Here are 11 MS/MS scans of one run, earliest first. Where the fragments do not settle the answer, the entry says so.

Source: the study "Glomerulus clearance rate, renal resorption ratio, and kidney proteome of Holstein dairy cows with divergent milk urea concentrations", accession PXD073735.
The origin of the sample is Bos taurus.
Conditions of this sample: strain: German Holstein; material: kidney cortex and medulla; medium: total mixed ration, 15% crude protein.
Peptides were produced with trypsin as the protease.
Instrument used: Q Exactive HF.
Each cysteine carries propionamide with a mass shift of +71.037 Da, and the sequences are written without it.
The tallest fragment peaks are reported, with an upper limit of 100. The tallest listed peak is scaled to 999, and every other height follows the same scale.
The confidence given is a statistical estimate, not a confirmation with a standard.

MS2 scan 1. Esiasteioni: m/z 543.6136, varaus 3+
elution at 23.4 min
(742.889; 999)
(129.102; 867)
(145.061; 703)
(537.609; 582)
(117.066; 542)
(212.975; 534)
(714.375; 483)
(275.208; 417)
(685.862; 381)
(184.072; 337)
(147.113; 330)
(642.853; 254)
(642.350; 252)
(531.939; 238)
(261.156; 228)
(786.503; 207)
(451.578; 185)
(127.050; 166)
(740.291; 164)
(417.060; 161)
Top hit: GSGGSGSSEHLDALVKK
ID confidence: fairly confident
Runners-up: none close
Explained intensity: 81%; From protein: Glutaredoxin-related protein 5, mitochondrial (GLRX5, A6QLZ6); Neutral mass: 1627.819 Da; Termini: one end was not made by the enzyme; Order not fixed by the main ion series: G1-S2, G6-H10, L11-V15
Interpreted peaks:
* 117.07 = a(2)
* 127.05 = b(2)-H2O
* 129.10 = y(1)-H2O
* 145.06 = b(2)
* 147.11 = y(1)
* 184.07 = b(3)-H2O
* 275.21 = y(2)
* 537.61 = parent-H2O^3
* 642.35 = y(12)^2
* 642.85 = y(12)^2 M+1
* 685.86 = y(13)^2
* 714.38 = y(14)^2
* 742.89 = y(15)^2
* 786.50 = y(7)

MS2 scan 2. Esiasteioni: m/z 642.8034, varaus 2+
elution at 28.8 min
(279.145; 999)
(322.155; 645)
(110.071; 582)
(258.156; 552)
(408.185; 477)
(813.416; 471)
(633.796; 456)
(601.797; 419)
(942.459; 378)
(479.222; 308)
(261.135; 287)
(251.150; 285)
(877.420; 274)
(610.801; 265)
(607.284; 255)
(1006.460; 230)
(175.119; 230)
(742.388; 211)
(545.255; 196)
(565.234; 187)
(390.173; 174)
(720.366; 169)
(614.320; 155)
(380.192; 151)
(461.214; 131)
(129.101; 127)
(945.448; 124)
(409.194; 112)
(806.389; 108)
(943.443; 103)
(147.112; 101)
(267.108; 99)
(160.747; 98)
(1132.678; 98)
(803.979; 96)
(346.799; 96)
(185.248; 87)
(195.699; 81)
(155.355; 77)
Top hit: (+27.99)-IHEAQIQDM(+15.99)R
ID confidence: fairly confident
Runners-up: none close
Explained intensity: 81%; From protein: Myosin-9 (MYH9, F1MQ37); Neutral mass: 1283.592 Da; Order not fixed by the main ion series: I1-H2, Q7-D8
Interpreted peaks:
* 110.07 = imm(H)
* 175.12 = y(1)
* 251.15 = a(2)
* 258.16 = y(2)-CH4SO
* 261.14 = b(2)-H2O
* 267.11 = int(HE)
* 279.15 = b(2)
* 322.16 = y(2)
* 380.19 = a(3)
* 390.17 = b(3)-H2O
* 408.19 = b(3)
* 461.21 = b(4)-H2O
* 479.22 = b(4)
* 565.23 = y(4)
* 607.28 = b(5)
* 610.80 = parent-CH4SO^2
* 633.80 = parent-H2O^2
* 720.37 = b(6)
* 742.39 = y(6)-CH4SO
* 806.39 = y(6)
* 813.42 = y(7)-CH4SO
* 877.42 = y(7)
* 942.46 = y(8)-CH4SO
* 945.45 = b(8)-H2O
* 1006.46 = y(8)

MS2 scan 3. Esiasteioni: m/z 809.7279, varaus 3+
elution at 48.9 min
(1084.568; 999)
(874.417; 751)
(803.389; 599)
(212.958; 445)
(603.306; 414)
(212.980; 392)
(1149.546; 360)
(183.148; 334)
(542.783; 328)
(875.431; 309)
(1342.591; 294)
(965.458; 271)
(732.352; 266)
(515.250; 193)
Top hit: SAVAGDHVDLTTCPLAAEAQQEK selected as M+2
ID confidence: fairly confident
Runners-up: none close
Explained intensity: 70%; From protein: Cystatin E/M (CST6, Q5DPW9); Neutral mass: 2426.162 Da (M+2 peak); Order not fixed by the main ion series: S1-L10, T11-C13, P14-L15, A19-K23
Interpreted peaks:
* 515.25 = y(4)-NH3
* 542.78 = y(10)^2
* 603.31 = y(5)
* 732.35 = y(6)
* 803.39 = y(7)
* 874.42 = y(8)
* 965.46 = b(10)
* 1084.57 = y(10)
* 1149.55 = b(12)-H2O

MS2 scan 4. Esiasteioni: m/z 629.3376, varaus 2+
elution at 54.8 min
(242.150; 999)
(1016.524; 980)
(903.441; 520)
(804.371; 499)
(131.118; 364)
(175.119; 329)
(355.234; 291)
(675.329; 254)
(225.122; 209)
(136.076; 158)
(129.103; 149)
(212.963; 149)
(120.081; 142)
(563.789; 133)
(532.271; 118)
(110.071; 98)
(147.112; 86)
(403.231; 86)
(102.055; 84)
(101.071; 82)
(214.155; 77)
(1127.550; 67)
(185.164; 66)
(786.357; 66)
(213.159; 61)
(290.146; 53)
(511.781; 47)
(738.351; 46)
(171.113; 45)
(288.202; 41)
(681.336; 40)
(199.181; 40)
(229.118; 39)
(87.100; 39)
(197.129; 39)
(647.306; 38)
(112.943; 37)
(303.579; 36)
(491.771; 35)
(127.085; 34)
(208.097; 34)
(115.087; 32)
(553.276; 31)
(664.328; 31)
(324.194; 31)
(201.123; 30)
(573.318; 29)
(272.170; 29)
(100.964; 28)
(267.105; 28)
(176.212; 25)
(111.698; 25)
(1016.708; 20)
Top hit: IQLVEE(+14.02)ELDR
ID confidence: fairly confident
Runners-up: none close
Explained intensity: 72%; Neutral mass: 1256.661 Da; Order not fixed by the main ion series: I1-Q2
Interpreted peaks:
* 101.07 = imm(Q)
* 102.06 = imm(E)
* 175.12 = y(1)
* 185.16 = int(LV-CO)
* 201.12 = int(VE-CO)
* 213.16 = int(LV)
* 214.16 = a(2)
* 225.12 = b(2)-NH3
* 229.12 = int(VE)
* 242.15 = b(2)
* 290.15 = y(2)
* 355.23 = b(3)
* 403.23 = y(3)
* 532.27 = y(4)
* 563.79 = y(9)-H2O^2
* 675.33 = y(5)
* 786.36 = y(6)-H2O
* 804.37 = y(6)
* 903.44 = y(7)
* 1016.52 = y(8)
* 1127.55 = y(9)-NH3

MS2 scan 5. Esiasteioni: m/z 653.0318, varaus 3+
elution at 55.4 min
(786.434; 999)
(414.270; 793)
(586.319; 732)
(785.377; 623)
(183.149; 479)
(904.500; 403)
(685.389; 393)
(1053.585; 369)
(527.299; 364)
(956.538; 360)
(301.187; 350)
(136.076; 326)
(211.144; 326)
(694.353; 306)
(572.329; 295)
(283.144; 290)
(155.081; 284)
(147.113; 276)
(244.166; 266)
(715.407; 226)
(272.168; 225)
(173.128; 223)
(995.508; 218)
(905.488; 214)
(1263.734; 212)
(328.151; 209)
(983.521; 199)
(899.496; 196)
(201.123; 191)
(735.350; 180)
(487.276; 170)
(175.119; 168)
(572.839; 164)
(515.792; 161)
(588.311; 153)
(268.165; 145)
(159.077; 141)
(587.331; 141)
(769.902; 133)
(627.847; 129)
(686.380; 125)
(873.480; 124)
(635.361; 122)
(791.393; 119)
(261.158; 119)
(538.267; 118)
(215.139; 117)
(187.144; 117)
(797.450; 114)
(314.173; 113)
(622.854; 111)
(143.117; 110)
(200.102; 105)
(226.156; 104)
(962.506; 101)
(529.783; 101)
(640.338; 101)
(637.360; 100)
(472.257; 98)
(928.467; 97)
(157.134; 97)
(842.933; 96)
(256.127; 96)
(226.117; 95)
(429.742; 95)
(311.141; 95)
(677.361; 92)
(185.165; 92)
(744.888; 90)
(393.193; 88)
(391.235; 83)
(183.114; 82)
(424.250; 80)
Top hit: (+27.99)-ELGTHKPLPGITVGDIGPK
ID confidence: leaning
Runners-up: ELGTHK(+27.99)PLPGITVGDIGPK (doubtful)
The doubt is over which residue is modified.
Neutral mass: 1956.074 Da
Interpreted peaks (best match):
* 147.11 = y(1)
* 155.08 = int(PG)
* 159.08 = int(GT)
* 173.13 = int(TV-CO)
* 183.11 = int(TV-H2O)
* 183.15 = int(PL-CO)
* 187.14 = int(IT-CO)
* 201.12 = int(TV)
* 211.14 = int(PL)
* 215.14 = int(IT)
* 226.16 = y(2)-H2O
* 244.17 = y(2)
* 268.17 = int(LPG)
* 301.19 = y(3)
* 328.15 = b(3)
* 414.27 = y(4)
* 527.30 = y(11)^2
* 529.78 = b(10)^2
* 586.32 = y(6)
* 627.85 = b(12)-H2O^2
* 685.39 = y(7)
* 686.38 = b(13)^2
* 694.35 = b(6)
* 786.43 = y(8)
* 791.39 = b(7)
* 904.50 = b(8)
* 956.54 = y(10)
* 983.52 = b(9)-H2O
* 1053.59 = y(11)
* 1263.73 = y(13)

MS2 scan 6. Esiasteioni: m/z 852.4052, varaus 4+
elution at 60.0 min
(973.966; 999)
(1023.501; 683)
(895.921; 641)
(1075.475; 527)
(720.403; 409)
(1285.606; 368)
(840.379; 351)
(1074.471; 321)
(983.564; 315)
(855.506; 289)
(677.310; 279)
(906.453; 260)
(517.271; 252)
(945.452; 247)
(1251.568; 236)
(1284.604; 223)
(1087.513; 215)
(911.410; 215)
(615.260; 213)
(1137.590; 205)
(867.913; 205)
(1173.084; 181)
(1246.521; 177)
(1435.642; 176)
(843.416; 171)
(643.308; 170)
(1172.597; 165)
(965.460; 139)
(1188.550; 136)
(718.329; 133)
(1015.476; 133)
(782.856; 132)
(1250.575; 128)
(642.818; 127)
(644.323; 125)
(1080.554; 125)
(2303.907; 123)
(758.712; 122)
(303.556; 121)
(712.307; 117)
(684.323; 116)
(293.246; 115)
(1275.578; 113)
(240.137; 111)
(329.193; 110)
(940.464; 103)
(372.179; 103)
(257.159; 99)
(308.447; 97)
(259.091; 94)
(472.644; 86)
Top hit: GGWGSGNLGAGM(+15.99)AGGLVGVGGIQGEKETMQDLNDR selected as M+2
ID confidence: tentative
Runners-up: none close
Neutral mass: 3405.592 Da (M+2 peak)
Interpreted peaks:
* 517.27 = y(4)
* 712.31 = b(8)-NH3
* 718.33 = y(12)^2
* 840.38 = b(10)-NH3
* 895.92 = y(16)^2
* 945.45 = y(17)^2
* 965.46 = y(18)-NH3^2
* 973.97 = y(18)^2
* 1023.50 = y(19)^2
* 1172.60 = y(23)^2
* 1246.52 = b(15)
* 1435.64 = y(12)

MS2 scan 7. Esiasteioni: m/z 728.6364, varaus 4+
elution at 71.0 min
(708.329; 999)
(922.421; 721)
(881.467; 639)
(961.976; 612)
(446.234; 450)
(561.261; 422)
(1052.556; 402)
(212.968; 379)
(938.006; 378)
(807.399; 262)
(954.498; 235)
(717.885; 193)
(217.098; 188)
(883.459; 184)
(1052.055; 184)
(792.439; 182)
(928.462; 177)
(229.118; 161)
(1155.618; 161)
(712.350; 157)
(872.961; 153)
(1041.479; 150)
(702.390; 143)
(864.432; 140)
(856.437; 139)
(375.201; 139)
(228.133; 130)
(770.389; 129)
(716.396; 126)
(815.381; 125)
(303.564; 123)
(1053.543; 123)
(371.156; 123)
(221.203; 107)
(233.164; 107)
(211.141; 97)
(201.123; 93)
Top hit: FLNKQAPQTIHLPSGEILDVFDAAER selected as M+2
ID confidence: fairly confident
Runners-up: none close
Explained intensity: 59%; From protein: Cytoplasmic aconitate hydratase (ACO1, Q0VCU1); Neutral mass: 2910.516 Da (M+2 peak); Order not fixed by the main ion series: F1-N3, K4-A6, P7-E16, A23-R26
Interpreted peaks:
* 201.12 = int(LD-CO)
* 211.14 = int(LP)
* 228.13 = int(LN)
* 229.12 = int(LD)
* 233.16 = a(2)
* 371.16 = int(PSGE)
* 375.20 = b(3)
* 446.23 = y(4)
* 561.26 = y(5)
* 702.39 = b(6)
* 708.33 = y(6)
* 807.40 = y(7)
* 881.47 = b(16)^2
* 922.42 = y(8)
* 938.01 = b(17)^2
* 1052.06 = b(19)^2
* 1052.56 = b(19)^2 M+1

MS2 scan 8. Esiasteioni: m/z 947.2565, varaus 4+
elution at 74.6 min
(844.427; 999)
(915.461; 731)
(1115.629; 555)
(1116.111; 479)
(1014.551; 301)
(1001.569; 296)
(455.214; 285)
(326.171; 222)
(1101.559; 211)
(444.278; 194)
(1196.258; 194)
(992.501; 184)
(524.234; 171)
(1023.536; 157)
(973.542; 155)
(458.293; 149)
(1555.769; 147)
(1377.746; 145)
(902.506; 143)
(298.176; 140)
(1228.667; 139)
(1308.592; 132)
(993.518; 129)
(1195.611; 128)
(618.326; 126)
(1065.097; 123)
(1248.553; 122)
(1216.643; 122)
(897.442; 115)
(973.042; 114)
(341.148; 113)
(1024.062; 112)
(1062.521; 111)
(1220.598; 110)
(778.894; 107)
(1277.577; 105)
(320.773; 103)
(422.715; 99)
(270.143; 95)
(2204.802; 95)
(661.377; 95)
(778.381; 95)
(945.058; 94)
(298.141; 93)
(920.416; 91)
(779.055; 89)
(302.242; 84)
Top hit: DILYRLQVSGAKAIVTTDTLAPEVESVAPECPSLK selected as M+1
ID confidence: fairly confident
Runners-up: none close
Explained intensity: 61%; From protein: Acyl-coenzyme A synthetase ACSM1, mitochondrial (ACSM1, Q9BEA2); Neutral mass: 3784.997 Da (M+1 peak); Order not fixed by the main ion series: D1-R5, L6-Q7, S9-D18, T19-A21, P22-E23, V24-E25, S26-V27, P29-E30, P32-K35
Interpreted peaks:
* 298.14 = int(APE)
* 298.18 = int(PSL)
* 326.17 = int(PEV)
* 422.72 = y(7)^2
* 444.28 = y(4)
* 455.21 = int(PEVE)
* 618.33 = y(5)
* 661.38 = b(5)
* 778.38 = y(14)^2
* 844.43 = y(7)
* 897.44 = y(8)-H2O
* 902.51 = b(7)
* 915.46 = y(8)
* 973.04 = b(18)^2
* 973.54 = b(18)^2 M+1
* 1001.57 = b(8)
* 1014.55 = b(19)-H2O^2
* 1101.56 = y(10)
* 1115.63 = b(21)^2
* 1228.67 = b(23)^2
* 1377.75 = b(26)-NH3^2
* 1555.77 = y(14)

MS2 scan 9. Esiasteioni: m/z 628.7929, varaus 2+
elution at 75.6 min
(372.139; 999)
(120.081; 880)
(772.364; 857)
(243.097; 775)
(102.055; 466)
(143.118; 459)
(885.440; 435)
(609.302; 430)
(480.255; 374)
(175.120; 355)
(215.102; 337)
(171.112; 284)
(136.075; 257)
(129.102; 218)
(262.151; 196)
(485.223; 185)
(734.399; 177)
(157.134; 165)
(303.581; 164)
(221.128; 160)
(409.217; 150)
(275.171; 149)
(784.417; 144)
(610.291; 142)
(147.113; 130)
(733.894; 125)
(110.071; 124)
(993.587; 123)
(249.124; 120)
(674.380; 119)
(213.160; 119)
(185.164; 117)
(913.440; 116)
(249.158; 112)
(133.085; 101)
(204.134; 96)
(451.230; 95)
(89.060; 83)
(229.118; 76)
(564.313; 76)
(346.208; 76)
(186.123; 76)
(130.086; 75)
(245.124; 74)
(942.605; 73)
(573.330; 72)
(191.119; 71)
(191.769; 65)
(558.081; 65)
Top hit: (+27.99)-DVELYEAFSR
ID confidence: fairly confident
Runners-up: none close
Explained intensity: 61%; From protein: Dihydropyrimidinase (DPYS, E1BFN6); Neutral mass: 1255.571 Da; Order not fixed by the main ion series: D1-V2
Interpreted peaks:
* 102.06 = imm(E)
* 120.08 = imm(F)
* 136.08 = imm(Y)
* 175.12 = y(1)
* 215.10 = a(2)
* 229.12 = int(VE)
* 243.10 = b(2)
* 245.12 = y(2)-NH3
* 262.15 = y(2)
* 372.14 = b(3)
* 409.22 = y(3)
* 480.26 = y(4)
* 485.22 = b(4)
* 609.30 = y(5)
* 772.36 = y(6)
* 885.44 = y(7)

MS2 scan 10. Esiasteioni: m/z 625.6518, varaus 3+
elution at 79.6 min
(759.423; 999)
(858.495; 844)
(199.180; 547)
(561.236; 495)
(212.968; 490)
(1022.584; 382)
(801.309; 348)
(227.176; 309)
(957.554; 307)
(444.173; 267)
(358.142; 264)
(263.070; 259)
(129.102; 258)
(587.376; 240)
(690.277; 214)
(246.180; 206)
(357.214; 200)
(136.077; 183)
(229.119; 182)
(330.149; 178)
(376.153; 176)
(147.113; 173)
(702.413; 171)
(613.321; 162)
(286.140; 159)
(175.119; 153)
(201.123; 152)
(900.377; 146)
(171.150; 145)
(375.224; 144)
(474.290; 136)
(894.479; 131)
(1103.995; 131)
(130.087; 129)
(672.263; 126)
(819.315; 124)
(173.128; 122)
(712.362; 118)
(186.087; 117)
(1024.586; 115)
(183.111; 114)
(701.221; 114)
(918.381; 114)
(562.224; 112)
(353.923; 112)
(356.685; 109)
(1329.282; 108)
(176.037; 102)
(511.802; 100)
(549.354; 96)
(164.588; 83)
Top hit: (+27.99)-M(+15.99)SINAEEVVVGDLVEVK
ID confidence: fairly confident
Runners-up: none close
Explained intensity: 65%; From protein: Sodium/potassium-transporting ATPase subunit alpha-1 (ATP1A1, Q08DA1); Neutral mass: 1873.934 Da; Order not fixed by the main ion series: N4-A5
Interpreted peaks:
* 129.10 = y(1)-H2O
* 130.09 = y(1)-NH3
* 147.11 = y(1)
* 173.13 = int(SI-CO)
* 176.04 = b(1)
* 183.11 = int(SI-H2O)
* 186.09 = int(NA)
* 201.12 = int(SI)
* 229.12 = int(EV)
* 246.18 = y(2)
* 263.07 = b(2)
* 286.14 = int(GDL)
* 357.21 = y(3)-H2O
* 358.14 = b(3)-H2O
* 375.22 = y(3)
* 376.15 = b(3)
* 444.17 = int(NAEE)
* 474.29 = y(4)
* 561.24 = b(5)
* 587.38 = y(5)
* 672.26 = b(6)-H2O
* 690.28 = b(6)
* 702.41 = y(6)
* 759.42 = y(7)
* 801.31 = b(7)-H2O
* 819.32 = b(7)
* 858.50 = y(8)
* 900.38 = b(8)-H2O
* 918.38 = b(8)
* 957.55 = y(9)

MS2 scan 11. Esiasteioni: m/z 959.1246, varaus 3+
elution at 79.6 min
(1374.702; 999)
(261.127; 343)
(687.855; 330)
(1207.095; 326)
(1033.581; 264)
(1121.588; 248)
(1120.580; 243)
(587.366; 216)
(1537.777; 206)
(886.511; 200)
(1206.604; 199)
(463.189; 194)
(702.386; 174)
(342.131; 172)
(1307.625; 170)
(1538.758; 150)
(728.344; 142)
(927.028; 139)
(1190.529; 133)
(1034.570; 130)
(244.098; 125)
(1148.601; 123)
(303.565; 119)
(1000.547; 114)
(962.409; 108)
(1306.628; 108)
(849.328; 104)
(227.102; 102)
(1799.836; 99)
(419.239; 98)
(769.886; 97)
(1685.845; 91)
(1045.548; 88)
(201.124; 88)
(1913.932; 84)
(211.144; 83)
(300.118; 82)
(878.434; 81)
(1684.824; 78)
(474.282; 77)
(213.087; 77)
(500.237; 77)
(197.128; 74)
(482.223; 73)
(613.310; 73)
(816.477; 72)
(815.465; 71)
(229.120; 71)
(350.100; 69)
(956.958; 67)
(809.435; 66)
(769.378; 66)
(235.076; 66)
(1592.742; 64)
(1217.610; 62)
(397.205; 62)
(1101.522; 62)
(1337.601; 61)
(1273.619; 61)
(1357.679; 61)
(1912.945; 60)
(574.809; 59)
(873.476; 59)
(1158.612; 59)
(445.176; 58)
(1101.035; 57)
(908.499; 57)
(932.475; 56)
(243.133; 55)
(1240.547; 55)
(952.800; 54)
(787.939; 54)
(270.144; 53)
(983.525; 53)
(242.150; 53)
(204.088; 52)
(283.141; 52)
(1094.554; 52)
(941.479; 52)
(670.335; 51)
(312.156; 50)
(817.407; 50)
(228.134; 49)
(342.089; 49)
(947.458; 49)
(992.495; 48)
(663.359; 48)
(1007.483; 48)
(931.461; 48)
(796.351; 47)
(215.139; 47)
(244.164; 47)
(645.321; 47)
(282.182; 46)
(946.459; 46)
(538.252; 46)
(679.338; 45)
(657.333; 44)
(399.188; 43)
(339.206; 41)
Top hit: LM(+15.99)SDPDSSIIDFYPEDFAIDLNGKR selected as M+1
ID confidence: confident
Runners-up: none close
Explained intensity: 59%; From protein: 5'-3' exoribonuclease (XRN2, F1MKX7); Neutral mass: 2874.352 Da (M+1 peak); Order not fixed by the main ion series: L1-M2, S3-D4, P5-S8, P14-E15, N22-R25
Interpreted peaks:
* 197.13 = b(2)-CH4SO
* 201.12 = int(SI)
* 213.09 = int(DP)
* 227.10 = int(PE)
* 228.13 = int(LN)
* 229.12 = int(ID)
* 235.08 = int(M(+15.99)S)
* 261.13 = b(2)
* 300.12 = int(SDP)
* 342.13 = int(PED)
* 350.10 = int(M(+15.99)SD)
* 399.19 = b(4)-CH4SO
* 445.18 = b(4)-H2O
* 463.19 = b(4)
* 474.28 = y(4)
* 500.24 = int(PDSSI)
* 574.81 = y(10)^2
* 587.37 = y(5)
* 679.34 = y(12)-NH3^2
* 687.86 = y(12)^2
* 702.39 = y(6)
* 769.38 = y(13)^2
* 769.89 = y(13)^2 M+1
* 815.47 = y(7)
* 849.33 = b(8)
* 886.51 = y(8)
* 952.80 = parent-H2O^3
* 956.96 = y(16)^2
* 962.41 = b(9)
* 1033.58 = y(9)
* 1148.60 = y(10)
* 1190.53 = b(11)
* 1206.60 = y(21)^2
* 1207.10 = y(21)^2 M+1
* 1307.63 = y(23)^2
* 1337.60 = b(12)
* 1357.68 = y(12)-NH3
* 1374.70 = y(12)
* 1537.78 = y(13)
* 1684.82 = y(14)
* 1799.84 = y(15)
* 1912.95 = y(16)
* 1913.93 = y(16) M+1